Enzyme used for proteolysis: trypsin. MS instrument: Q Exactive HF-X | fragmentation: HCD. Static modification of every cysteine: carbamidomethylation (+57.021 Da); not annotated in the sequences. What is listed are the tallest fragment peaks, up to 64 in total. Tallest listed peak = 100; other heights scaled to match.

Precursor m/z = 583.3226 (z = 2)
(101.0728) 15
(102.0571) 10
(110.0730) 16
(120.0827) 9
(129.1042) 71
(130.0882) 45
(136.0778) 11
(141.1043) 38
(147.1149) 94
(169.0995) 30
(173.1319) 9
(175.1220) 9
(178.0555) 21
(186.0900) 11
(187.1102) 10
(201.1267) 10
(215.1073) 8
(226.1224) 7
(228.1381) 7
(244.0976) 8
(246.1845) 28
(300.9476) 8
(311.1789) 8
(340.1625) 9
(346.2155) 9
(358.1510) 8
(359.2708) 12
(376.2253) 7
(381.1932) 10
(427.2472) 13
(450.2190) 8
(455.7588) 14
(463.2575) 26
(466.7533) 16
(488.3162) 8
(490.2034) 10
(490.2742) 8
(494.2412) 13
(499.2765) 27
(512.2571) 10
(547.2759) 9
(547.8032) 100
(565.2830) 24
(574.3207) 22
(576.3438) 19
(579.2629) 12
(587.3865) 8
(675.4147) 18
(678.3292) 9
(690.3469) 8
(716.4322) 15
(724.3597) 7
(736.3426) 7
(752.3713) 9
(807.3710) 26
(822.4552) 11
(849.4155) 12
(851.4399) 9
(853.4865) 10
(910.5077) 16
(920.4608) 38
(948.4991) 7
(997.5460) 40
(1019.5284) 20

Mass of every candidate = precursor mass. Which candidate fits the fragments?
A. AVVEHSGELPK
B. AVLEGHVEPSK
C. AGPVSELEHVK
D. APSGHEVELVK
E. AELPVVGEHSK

D, that is, APSGHEVELVK.

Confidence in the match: 0.99
Interpreted peaks: 547.8032: y10²⁺, 147.1149: y1, 129.1042: y1-H2O, 130.0882: y1-NH3, 997.5460: y9, 920.4608: b9, 141.1043: a2, 169.0995: b2, 246.1845: y2, 499.2765: y9²⁺, 807.3710: b8, 574.3207: p-H2O²⁺, 1019.5284: b10, 110.0730: immonium H, 910.5077: y8, 716.4322: y6, 455.7588: y8²⁺, 427.2472: y7²⁺, 579.2629: b6, 359.2708: y3, 853.4865: y7, 102.0571: immonium E, 678.3292: b7, 490.2742: y9-H2O²⁺, 587.3865: y5, 488.3162: y4, 450.2190: b5, 228.1381: a3